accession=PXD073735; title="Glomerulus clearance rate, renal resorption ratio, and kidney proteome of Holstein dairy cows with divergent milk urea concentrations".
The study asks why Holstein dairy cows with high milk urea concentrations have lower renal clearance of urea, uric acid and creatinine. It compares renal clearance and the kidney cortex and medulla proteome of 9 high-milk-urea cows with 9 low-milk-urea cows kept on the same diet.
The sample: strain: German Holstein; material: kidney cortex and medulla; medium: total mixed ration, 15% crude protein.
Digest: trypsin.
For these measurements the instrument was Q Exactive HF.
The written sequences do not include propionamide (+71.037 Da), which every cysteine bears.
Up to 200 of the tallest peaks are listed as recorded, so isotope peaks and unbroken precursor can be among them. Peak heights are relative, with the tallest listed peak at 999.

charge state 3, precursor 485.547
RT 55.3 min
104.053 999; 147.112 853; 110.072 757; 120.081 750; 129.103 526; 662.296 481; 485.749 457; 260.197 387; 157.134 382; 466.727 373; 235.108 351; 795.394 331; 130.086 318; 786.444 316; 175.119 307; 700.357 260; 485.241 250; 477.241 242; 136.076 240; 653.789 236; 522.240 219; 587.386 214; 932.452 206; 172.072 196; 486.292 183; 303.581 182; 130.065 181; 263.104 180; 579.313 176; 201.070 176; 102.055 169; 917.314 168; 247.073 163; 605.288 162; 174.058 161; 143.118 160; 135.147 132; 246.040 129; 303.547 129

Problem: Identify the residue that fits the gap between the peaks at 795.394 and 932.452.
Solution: Observed 137.058, residue mass 137.059, matched to histidine (H).

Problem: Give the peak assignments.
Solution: 147.11 (y1) | 260.20 (y2) | 579.31 (y5) | 795.39 (y7) | 932.45 (y8) | 466.73 (y8++) | 662.30 (y11++) | 247.07 (b2) | 129.10 (y1-H2O) | 130.09 (y1-NH3) | 522.24 (y9-H2O++) | 653.79 (y11-NH3++) | 235.11 (int DF-CO) | 263.10 (int DF) | 102.06 (imm. E) | 104.05 (imm. M) | 110.07 (imm. H) | 120.08 (imm. F)

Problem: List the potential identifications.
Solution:
1. MDFEHTDN(deam)GFLK (0.95)

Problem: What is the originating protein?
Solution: Acyl-coenzyme A oxidase (ACOX2, A0AAA9TCA5), residues 246 to 257.

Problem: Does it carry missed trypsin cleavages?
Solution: No site was missed.

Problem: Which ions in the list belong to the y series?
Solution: y1, y2, y5, y7, y8 and y11.

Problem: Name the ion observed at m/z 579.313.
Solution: That peak, m/z 579.313, is y5: the last 5 residues (NGFLK), charge 1+.